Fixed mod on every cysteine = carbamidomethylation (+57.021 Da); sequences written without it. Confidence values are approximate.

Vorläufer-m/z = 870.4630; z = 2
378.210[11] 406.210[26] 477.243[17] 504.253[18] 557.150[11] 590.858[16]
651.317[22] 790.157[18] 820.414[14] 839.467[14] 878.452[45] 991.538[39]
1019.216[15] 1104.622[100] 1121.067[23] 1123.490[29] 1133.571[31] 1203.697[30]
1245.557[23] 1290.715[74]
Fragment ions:
y5: 504.253
y6: 651.317
y8: 878.452
y9: 991.538
y10: 1104.622
y11: 1203.697
y12: 1290.715
Matches:
* ANTYSVLLNLFGQSGR: 0.90
Modifications: none | Chemical formula: C77H122N22O24 | Calculated monoisotopic mass: 1738.9002 Da | Error: +6.4 ppm | Share of listed intensity explained: 57% | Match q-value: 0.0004 | Measured neutral mass: 1738.911 Da

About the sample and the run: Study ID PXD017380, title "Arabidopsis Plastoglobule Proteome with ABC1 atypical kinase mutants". The sample originates from Arabidopsis thaliana. Conditions of this sample: strain: Col-0; time: 2.5 weeks growth; medium: soil, 16 hour photoperiod. Protein cleavage by trypsin. The instrument used was Q Exactive.